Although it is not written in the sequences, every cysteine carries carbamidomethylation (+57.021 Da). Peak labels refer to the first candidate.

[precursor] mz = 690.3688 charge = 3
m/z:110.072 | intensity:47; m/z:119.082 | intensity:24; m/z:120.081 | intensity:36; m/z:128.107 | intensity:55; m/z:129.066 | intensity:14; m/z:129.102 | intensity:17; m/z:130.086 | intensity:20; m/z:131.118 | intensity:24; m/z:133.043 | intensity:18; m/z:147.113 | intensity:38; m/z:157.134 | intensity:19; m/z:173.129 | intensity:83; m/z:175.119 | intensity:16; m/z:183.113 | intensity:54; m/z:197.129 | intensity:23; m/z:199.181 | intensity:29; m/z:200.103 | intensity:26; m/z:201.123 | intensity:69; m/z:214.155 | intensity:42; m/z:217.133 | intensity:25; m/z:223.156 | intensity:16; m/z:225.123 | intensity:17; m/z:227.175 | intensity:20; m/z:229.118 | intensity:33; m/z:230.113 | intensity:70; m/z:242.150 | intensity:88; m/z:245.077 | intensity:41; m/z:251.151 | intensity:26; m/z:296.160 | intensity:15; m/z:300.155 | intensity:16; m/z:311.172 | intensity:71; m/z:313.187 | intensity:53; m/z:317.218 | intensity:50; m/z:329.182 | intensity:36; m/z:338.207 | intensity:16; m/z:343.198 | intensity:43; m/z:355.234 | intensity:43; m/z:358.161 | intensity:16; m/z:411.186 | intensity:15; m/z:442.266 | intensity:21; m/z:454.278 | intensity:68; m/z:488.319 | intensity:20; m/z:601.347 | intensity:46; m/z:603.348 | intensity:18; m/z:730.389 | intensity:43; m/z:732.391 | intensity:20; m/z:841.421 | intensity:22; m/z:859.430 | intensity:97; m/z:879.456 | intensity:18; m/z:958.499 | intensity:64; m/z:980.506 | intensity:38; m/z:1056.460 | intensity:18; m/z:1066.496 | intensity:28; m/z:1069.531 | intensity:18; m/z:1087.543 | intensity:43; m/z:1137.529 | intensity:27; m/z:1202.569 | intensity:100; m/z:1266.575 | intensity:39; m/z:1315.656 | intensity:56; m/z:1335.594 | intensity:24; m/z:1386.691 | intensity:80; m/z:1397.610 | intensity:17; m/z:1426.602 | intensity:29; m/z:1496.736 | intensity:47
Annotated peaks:
- y(10), 1202.569
- y(7), 859.430
- int QL, 242.150
- a(2), 173.129
- y(12), 1386.691
- b(3)-H2O, 311.172
- int TQ, 230.113
- b(2), 201.123
- y(4), 454.278
- y(8), 958.499
- y(11), 1315.656
- b(2)-H2O, 183.113
- int LQA, 313.187
- y(3), 317.218
- y(13)-H2O, 1496.736
- H immonium, 110.072
- y(5), 601.347
- int TQL, 343.198
- int QLL, 355.234
- y(9), 1087.543
- y(6), 730.389
- int QL-CO, 214.155
- int DE, 245.077
- y(1), 147.113
- F immonium, 120.081
- b(3), 329.182
- int LD, 229.118
- int LL-CO, 199.181
- int QA, 200.103
- y(7)-H2O, 841.421
- b(4), 442.266
- int LL, 227.175
- y(1)-NH3, 130.086
- y(9)-H2O, 1069.531
- y(1)-H2O, 129.102
- int ALD, 300.155
- int LDE, 358.161
Sequence: VTQLLQALDEVEEFHGIK
Confidence: near certain, 99%
PTMs: none
Molecular formula: C93H149N23O30
Calculated mass: 2068.0841 Da
Error: +0.2 ppm
Cleavages seen: 14 of 17
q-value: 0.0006

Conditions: Species in the dataset: Spodoptera frugiperda and Trichoplusia ni. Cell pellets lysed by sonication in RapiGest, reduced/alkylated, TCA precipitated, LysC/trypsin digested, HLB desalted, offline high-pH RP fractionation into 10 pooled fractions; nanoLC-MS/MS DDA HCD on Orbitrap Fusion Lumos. The sample: strain: Sf21; material: cells; extract: tryptic peptides, high pH reversed-phase prefractionated; method: MaxQuant Andromeda peak list, HCD FTMS. Enzyme used for proteolysis: trypsin. Peaks come from MaxQuant's processed lists, in which most multiply charged fragments are given as 1+.